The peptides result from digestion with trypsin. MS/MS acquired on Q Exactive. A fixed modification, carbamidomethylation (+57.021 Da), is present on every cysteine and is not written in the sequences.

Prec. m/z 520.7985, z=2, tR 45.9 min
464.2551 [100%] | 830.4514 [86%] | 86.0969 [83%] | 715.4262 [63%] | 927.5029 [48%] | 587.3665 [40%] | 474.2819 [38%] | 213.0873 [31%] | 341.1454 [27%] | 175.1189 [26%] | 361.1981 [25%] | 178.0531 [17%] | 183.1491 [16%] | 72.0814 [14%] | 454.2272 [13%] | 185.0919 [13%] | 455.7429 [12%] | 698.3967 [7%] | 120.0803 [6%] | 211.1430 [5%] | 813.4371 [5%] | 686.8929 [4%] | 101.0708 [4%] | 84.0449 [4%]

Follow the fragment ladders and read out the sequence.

Taking the precursor at m/z 520.7985 with its charge of 2+, we get a neutral mass of 1039.582 Da.

y series, reading in from the C-terminus, initial value water plus a proton (19.018):
y1 175.1189: +156.1011 = R
y2 361.1981: +186.0792 = W
y3 474.2819: +113.0838 = L/I
y4 587.3665: +113.0846 = L/I
y5 715.4262: +128.0597 = Q
y6 830.4514: +115.0252 = D
y7 927.5029: +97.0515 = P
Difference between MH+ and the last y ion: 113.09 = L/I

b series, reading in from the N-terminus, initial value a proton (1.007):
b2 211.1430: +210.1357 = perhaps L/I + P (order unknown)
b4 454.2272: +243.0842 = perhaps D + Q, or E + N, or G + W (order unknown)

Peptide match LPDQLLWR; calc. mass 1039.581 Da. The masses do not tell L from I, so that choice is not read from the ladders.

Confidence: very high, 99%
Fragment assignments:
- y(1), 175.1189
- y(2), 361.1981
- y(3), 474.2819
- y(4), 587.3665
- y(5), 715.4262
- y(6), 830.4514
- y(7), 927.5029
- y(7)^2, 464.2551
- b(2), 211.1430
- b(4), 454.2272
- y(5)-NH3, 698.3967
- y(7)-NH3^2, 455.7429
- a(2), 183.1491
- int. PD-CO, 185.0919
- int. PD, 213.0873
- int. PDQ, 341.1454
- immonium Q-NH3, 84.0449
- immonium L/I, 86.0969
- immonium Q, 101.0708